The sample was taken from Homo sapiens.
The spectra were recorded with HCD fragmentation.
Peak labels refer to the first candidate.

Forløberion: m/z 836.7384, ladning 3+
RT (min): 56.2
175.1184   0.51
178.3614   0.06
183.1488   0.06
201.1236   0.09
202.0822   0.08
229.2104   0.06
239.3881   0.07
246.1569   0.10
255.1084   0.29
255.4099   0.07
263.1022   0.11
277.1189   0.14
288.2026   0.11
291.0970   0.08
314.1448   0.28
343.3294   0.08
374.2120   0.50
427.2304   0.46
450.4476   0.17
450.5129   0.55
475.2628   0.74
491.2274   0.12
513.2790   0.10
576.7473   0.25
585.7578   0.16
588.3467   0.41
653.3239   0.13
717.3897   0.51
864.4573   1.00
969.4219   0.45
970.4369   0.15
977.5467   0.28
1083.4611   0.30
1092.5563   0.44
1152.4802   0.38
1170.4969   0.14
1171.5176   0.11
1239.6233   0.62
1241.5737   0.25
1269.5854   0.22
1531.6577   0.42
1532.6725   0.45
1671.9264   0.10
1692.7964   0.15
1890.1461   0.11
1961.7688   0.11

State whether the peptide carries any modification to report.
Yes, the peptide bears carbamylation on the N-terminus.

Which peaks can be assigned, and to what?
* 864.4573 = y8
* 475.2628 = y5
* 1239.6233 = y11
* 717.3897 = y7
* 175.1184 = y1
* 374.2120 = y4
* 969.4219 = b9
* 1532.6725 = b14+i
* 1092.5563 = y10
* 1531.6577 = b14
* 588.3467 = y6
* 1152.4802 = b11-H2O
* 1083.4611 = b10
* 977.5467 = y9
* 576.7473 = b11-H2O^2
* 1241.5737 = a12
* 1269.5854 = b12
* 585.7578 = b11^2
* 277.1189 = FE internal
* 1170.4969 = b11
* 653.3239 = b5
* 263.1022 = FD internal
* 246.1569 = y2
* 202.0822 = NS internal

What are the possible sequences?
- [+43.0058]-NRIPESGGDNSVFDIFELTGAAR: fairly confident

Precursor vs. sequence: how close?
-4.3 ppm, based on a calculated m/z of 836.7420.

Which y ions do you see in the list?
y1, y2, y4, y5, y6, y7, y8, y9, y10 and y11.